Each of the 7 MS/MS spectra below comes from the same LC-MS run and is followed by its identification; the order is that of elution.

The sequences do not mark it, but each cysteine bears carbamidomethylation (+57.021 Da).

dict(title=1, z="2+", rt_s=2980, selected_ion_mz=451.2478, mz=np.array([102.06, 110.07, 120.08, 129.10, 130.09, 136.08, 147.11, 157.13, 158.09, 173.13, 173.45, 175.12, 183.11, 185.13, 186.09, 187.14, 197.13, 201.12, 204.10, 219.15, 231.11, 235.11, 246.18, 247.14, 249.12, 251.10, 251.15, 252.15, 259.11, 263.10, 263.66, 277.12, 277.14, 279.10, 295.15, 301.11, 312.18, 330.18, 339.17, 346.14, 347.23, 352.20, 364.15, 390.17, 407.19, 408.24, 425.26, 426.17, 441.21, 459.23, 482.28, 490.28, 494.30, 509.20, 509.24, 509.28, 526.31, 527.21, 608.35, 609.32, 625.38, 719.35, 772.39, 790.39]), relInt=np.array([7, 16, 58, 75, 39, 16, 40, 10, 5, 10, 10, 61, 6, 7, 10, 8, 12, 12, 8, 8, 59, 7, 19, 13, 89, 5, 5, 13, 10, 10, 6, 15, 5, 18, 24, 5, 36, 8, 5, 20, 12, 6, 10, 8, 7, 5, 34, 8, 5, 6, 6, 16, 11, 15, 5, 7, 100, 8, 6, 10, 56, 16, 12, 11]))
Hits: {"EFVTIHR": 0.99}
Identified fragments: 526.31 [y4] | 249.12 [a2] | 175.12 [y1] | 120.08 [imm(F)] | 625.38 [y5] | 312.18 [y2] | 425.26 [y3] | 295.15 [y2-NH3] | 110.07 [imm(H)] | 277.12 [b2] | 247.14 [int(FV)] | 201.12 [int(VT)] | 259.11 [b2-H2O] | 173.13 [int(VT-CO)] | 219.15 [int(FV-CO)] | 509.28 [y4-NH3] | 102.06 [a1] | 183.11 [int(VT-H2O)] | 459.23 [b4-H2O] | 352.20 [int(TIH)] | 263.66 [y4^2] | 608.35 [y5-NH3] | 251.15 [int(IH)] | 158.09 [y1-NH3] | 408.24 [y3-NH3]
Probably co-isolated: KYDFTVK (2+), giving 147.11 [y1] | 246.18 [y2] | 347.23 [y3] | 407.19 [b3] | 494.30 [y4] | 609.32 [y5] | 772.39 [y6]

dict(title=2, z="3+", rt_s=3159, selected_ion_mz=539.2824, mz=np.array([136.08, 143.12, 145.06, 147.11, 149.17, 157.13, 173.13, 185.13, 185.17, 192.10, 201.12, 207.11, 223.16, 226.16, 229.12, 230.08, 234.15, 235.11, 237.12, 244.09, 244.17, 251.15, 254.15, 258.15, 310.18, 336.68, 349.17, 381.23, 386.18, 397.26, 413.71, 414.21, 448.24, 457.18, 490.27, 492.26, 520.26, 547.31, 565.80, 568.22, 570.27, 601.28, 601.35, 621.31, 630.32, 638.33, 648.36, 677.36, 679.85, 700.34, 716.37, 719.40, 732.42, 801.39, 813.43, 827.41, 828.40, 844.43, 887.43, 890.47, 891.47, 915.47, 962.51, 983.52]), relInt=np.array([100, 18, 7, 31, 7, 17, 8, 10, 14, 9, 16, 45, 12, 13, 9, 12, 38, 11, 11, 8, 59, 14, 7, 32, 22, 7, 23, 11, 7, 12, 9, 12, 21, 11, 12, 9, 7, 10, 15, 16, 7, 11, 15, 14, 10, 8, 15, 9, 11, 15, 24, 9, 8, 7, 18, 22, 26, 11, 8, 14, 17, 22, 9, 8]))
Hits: {"SGLVEFGGHTLHHPK": 0.99}
Identified fragments: 244.17 [y2] | 258.15 [b3] | 147.11 [y1] | 565.80 [y10^2] | 621.31 [y11-H2O^2] | 226.16 [y2-H2O] | 381.23 [y3] | 679.85 [y12^2] | 630.32 [y11^2] | 492.26 [y9^2] | 983.52 [y9] | 732.42 [y6] | 145.06 [b2]
Probably co-isolated: YAQDGFHIK (2+), giving 235.11 [b2] | 397.26 [y3] | 601.35 [y5] | 716.37 [y6] | 844.43 [y7] | 915.47 [y8]

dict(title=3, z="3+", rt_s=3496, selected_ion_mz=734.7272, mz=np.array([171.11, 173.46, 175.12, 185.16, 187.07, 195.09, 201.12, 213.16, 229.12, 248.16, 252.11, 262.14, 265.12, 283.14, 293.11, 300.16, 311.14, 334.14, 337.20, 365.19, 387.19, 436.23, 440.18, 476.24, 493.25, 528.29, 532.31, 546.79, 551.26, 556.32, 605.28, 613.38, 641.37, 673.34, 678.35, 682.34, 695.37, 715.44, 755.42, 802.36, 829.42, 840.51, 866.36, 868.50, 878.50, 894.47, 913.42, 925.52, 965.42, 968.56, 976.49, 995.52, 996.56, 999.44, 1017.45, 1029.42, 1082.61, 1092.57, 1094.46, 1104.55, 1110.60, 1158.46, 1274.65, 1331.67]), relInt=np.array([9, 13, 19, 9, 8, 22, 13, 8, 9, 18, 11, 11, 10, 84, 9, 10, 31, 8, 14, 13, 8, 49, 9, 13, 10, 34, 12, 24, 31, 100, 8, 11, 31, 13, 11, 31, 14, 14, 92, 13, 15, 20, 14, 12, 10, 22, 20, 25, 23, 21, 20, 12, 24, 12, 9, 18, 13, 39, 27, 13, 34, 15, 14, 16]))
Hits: {"RLSGNLNIGANPTAQYKQEK": 0.99}
Identified fragments: 755.42 [b7] | 1092.57 [y9] | 1110.60 [b11] | 528.29 [b5] | 641.37 [b6] | 925.52 [b9] | 546.79 [y9^2] | 996.56 [b10] | 894.47 [y7] | 968.56 [a10] | 840.51 [a8] | 695.37 [y5] | 1082.61 [a11] | 995.52 [y8] | 532.31 [y4] | 868.50 [b8] | 613.38 [a6] | 678.35 [y5-NH3] | 387.19 [y3-NH3]
Probably co-isolated: HGGIQFGTDPNVAR (2+), giving 175.12 [y1] | 195.09 [b2] | 252.11 [b3] | 365.19 [b4] | 493.25 [b5] | 556.32 [y5] | 829.42 [y8] | 913.42 [b9] | 976.49 [y9] | 1104.55 [y10] | 1274.65 [y12] | 1331.67 [y13]

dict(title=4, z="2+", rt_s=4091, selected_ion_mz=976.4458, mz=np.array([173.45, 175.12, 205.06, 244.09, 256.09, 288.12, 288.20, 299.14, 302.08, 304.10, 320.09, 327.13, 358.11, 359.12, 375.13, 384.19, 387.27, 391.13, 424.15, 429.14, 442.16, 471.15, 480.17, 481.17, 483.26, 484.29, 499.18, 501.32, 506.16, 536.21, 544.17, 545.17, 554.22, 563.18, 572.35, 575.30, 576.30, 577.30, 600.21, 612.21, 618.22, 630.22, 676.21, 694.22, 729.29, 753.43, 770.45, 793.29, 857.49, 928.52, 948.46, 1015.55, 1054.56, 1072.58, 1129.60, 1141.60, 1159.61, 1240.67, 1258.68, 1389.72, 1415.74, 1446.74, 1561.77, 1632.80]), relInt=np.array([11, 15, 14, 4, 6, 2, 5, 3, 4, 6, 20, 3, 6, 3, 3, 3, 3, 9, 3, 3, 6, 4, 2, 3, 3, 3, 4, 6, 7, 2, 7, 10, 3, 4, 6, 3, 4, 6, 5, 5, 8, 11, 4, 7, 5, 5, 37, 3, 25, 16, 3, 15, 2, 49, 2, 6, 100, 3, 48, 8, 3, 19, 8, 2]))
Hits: {"M[+15.9949]GDADGMVSGSASPTANVLR": 0.99}
Identified fragments: 1159.61 [y12] | 1072.58 [y11] | 1258.68 [y13] | 770.45 [y7] | 857.49 [y8] | 320.09 [b3] | 1446.74 [y15] | 928.52 [y9] | 175.12 [y1] | 1015.55 [y10] | 205.06 [b2] | 630.22 [b7-CH4SO] | 545.17 [b6-H2O] | 391.13 [b4] | 1561.77 [y16] | 1389.72 [y14] | 506.16 [b5] | 694.22 [b7] | 442.16 [b5-CH4SO] | 1141.60 [y12-H2O] | 501.32 [y4] | 256.09 [b3-CH4SO] | 572.35 [y5] | 304.10 [int(DGM)] | 288.20 [y2] | 729.29 [b8-CH4SO] | 753.43 [y7-NH3] | 302.08 [b3-H2O] | 563.18 [b6] | 676.21 [b7-H2O] | 244.09 [int(GDA)] | 499.18 [b6-CH4SO] | 1240.67 [y13-H2O] | 375.13 [int(ADGM)] | 359.12 [int(GDAD)] | 387.27 [y3] | 384.19 [int(PTAN)] | 327.13 [b4-CH4SO] | 484.29 [y4-NH3] | 793.29 [b8] | 483.26 [int(PTANV)] | 1632.80 [y17] | 1054.56 [y11-H2O]

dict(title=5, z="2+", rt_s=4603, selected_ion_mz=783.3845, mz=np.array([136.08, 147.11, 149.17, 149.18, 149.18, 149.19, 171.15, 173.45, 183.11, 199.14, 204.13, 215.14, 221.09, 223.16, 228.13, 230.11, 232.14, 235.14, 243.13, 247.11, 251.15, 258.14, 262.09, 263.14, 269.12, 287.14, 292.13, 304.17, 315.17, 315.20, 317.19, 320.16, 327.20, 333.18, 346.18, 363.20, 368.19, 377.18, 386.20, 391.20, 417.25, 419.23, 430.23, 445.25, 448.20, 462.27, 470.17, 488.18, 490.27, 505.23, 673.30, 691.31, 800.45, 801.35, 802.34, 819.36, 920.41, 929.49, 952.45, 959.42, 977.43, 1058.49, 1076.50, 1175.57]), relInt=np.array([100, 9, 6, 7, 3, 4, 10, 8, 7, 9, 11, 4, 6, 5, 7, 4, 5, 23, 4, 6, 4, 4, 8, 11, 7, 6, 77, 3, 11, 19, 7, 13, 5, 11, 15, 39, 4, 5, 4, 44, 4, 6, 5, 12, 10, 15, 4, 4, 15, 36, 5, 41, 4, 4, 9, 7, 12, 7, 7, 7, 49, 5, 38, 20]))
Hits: {"AGYVVVGTQWGDEGK": 0.99}
Identified fragments: 136.08 [imm(Y)] | 292.13 [b3] | 977.43 [y9] | 391.20 [b4] | 691.31 [y6] | 363.20 [a4] | 1076.50 [y10] | 505.23 [y5] | 235.14 [int(YV-CO)] | 1175.57 [y11] | 462.27 [a5] | 490.27 [b5] | 320.16 [int(GYV)] | 920.41 [y8] | 333.18 [y3] | 315.17 [y3-H2O] | 204.13 [y2] | 263.14 [int(YV)] | 448.20 [y4] | 171.15 [int(VV-CO)] | 147.11 [y1] | 199.14 [int(VV)] | 802.34 [y7-NH3] | 819.36 [y7] | 269.12 [int(GTQ-H2O)] | 959.42 [y9-H2O] | 221.09 [int(GY)] | 419.23 [int(GYVV)] | 287.14 [int(GTQ)] | 1058.49 [y10-H2O] | 673.30 [y6-H2O] | 488.18 [int(WGDE)] | 258.14 [int(VGT)] | 230.11 [int(TQ)] | 386.20 [int(VGTQ)] | 801.35 [y7-H2O]

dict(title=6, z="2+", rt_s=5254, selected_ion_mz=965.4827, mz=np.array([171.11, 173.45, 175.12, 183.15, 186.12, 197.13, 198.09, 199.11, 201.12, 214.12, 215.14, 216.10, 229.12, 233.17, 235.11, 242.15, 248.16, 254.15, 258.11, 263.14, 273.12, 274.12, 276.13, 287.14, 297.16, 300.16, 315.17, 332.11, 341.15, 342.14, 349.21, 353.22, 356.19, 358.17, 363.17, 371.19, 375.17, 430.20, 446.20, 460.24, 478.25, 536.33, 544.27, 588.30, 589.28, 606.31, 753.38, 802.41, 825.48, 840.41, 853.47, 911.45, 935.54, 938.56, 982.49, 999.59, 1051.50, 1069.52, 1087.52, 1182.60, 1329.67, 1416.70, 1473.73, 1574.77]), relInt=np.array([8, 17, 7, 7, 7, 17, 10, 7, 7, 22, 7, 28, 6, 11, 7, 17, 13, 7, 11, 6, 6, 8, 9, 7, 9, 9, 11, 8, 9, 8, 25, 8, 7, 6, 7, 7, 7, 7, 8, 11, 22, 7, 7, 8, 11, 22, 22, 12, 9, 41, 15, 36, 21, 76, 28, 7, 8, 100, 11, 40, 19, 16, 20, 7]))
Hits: {"AAVNTGSFISAASFQETTK": 0.99}
Identified fragments: 1069.52 [y10] | 840.41 [y7] | 1182.60 [y11] | 911.45 [y8] | 982.49 [y9] | 216.10 [int(NT)] | 349.21 [y3] | 606.31 [y5] | 753.38 [y6] | 478.25 [y4] | 214.12 [int(VN)] | 1473.73 [y14] | 1329.67 [y12] | 242.15 [b3] | 1416.70 [y13] | 248.16 [y2] | 315.17 [int(VNT)] | 460.24 [y4-H2O] | 589.28 [y5-NH3] | 258.11 [int(QE)] | 198.09 [int(NT-H2O)] | 276.13 [int(FQ)] | 297.16 [int(VNT-H2O)] | 1051.50 [y10-H2O] | 588.30 [y5-H2O] | 171.11 [int(AV)] | 186.12 [int(VN-CO)] | 356.19 [b4] | 201.12 [int(IS)] | 235.11 [int(SF)] | 1574.77 [y15] | 363.17 [int(SFQ)] | 273.12 [int(NTG)]

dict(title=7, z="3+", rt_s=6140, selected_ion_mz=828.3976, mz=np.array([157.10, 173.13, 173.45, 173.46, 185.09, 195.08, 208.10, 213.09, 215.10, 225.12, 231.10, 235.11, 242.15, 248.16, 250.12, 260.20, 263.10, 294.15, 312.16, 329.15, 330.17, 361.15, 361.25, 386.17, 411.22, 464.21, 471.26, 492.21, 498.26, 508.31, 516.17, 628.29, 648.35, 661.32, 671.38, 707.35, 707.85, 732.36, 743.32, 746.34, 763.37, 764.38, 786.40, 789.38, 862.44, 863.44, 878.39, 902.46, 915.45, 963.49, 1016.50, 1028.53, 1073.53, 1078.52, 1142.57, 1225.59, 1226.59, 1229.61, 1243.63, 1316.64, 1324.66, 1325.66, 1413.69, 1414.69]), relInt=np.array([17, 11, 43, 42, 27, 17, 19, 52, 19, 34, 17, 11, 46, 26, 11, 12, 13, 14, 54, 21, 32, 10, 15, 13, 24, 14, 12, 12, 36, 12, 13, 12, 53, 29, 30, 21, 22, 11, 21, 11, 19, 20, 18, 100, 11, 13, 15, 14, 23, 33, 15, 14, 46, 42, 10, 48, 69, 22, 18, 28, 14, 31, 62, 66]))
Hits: {"VDNYGTIDFSQGIGNIGAYSYTK": 0.99}
Identified fragments: 789.38 [y7] | 312.16 [int(TID-H2O)] | 1073.53 [y10] | 498.26 [y4] | 330.17 [int(TID)] | 661.32 [y5] | 248.16 [y2] | 411.22 [y3] | 329.15 [b3] | 215.10 [b2] | 1243.63 [y12] | 878.39 [b8] | 1016.50 [y9] | 902.46 [y8] | 464.21 [a4] | 492.21 [b4] | 746.34 [b7-NH3] | 732.36 [y6]
Probably co-isolated: LQPSSNLEDYFTLK (2+), giving 242.15 [b2] | 260.20 [y2] | 361.25 [y3] | 508.31 [y4] | 671.38 [y5] | 786.40 [y6] | 915.45 [y7] | 1028.53 [y8] | 1142.57 [y9] | 1229.61 [y10] | 1316.64 [y11] | 1413.69 [y12]

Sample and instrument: Derived from Fusobacterium nucleatum subsp. nucleatum ATCC 23726. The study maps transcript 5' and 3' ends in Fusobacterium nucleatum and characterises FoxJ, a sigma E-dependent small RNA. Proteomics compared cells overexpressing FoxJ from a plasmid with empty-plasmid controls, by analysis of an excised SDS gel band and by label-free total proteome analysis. Recorded for this sample: strain: ATCC 23726; material: cells; genome: NZ_CP028109.1. The protease used was trypsin. Recorded with HCD fragmentation (instrument: Orbitrap Fusion).